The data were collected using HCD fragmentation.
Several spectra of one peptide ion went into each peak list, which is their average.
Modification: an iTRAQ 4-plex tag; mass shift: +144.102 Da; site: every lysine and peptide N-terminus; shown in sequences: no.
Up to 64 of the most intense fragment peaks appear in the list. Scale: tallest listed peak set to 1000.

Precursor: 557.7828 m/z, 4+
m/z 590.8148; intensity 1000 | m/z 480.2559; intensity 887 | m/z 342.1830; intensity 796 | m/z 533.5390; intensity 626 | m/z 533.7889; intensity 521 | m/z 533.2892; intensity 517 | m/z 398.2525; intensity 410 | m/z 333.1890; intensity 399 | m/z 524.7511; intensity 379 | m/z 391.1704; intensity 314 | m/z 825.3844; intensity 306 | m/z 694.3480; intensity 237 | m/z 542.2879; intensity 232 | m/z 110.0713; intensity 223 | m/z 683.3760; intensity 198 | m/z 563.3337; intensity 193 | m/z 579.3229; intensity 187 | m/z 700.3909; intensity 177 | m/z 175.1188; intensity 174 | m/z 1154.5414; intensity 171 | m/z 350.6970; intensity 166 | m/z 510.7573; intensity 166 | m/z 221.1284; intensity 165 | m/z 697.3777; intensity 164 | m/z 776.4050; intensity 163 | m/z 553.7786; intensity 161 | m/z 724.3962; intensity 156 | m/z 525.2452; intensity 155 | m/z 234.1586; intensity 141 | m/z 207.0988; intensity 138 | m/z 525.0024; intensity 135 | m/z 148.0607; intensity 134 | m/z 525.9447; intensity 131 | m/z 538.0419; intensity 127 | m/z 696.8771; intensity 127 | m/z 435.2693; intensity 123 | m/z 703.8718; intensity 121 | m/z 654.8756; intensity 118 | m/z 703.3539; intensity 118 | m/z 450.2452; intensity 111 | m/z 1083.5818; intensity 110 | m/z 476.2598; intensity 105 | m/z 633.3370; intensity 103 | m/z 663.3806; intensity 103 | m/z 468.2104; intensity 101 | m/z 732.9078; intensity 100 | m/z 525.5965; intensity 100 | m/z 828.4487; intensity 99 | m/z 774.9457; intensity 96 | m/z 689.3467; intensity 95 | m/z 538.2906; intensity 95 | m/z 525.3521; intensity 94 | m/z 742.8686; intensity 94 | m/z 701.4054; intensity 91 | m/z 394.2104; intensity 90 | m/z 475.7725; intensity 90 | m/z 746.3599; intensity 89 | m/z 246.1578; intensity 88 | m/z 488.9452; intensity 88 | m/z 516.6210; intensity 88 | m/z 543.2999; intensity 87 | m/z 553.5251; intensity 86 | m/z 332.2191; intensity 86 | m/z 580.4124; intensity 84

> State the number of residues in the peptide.
A total of 19 residues.

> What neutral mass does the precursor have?
M = (m/z − 1.00728) × 4 = 2227.102 Da.

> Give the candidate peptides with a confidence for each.
TPRDS(ph)PGIPPSAGAHQLFR [high]

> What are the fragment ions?
110.0713 -> H immonium, 175.1188 -> y1, 246.1578 -> b1, 342.1830 -> b5-H3PO4^2+, 350.6970 -> y5^2+, 391.1704 -> b5^2+, 394.2104 -> y11^3+, 435.2693 -> y3, 450.2452 -> y8^2+, 468.2104 -> b7^2+, 524.7511 -> b8^2+, 525.2452 -> b8^2+ 13C, 533.2892 -> prec-H3PO4^4+, 533.5390 -> prec-H3PO4^4+ 13C, 533.7889 -> prec-H3PO4^4+ 13C2, 542.2879 -> y10^2+, 553.5251 -> prec-NH3^4+, 553.7786 -> prec-NH3^4+ 13C, 563.3337 -> y4, 590.8148 -> y11^2+, 700.3909 -> y5, 701.4054 -> y5 13C, 724.3962 -> y14^2+, 828.4487 -> y7, 1083.5818 -> y10

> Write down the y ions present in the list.
y1, y3, y4, y5, y7, y8, y10, y11 and y14.

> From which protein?
Ribosomal protein S6 kinase alpha-1 (Rps6ka1, P18653), residues 348 to 366.

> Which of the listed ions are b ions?
b1, b5, b7 and b8.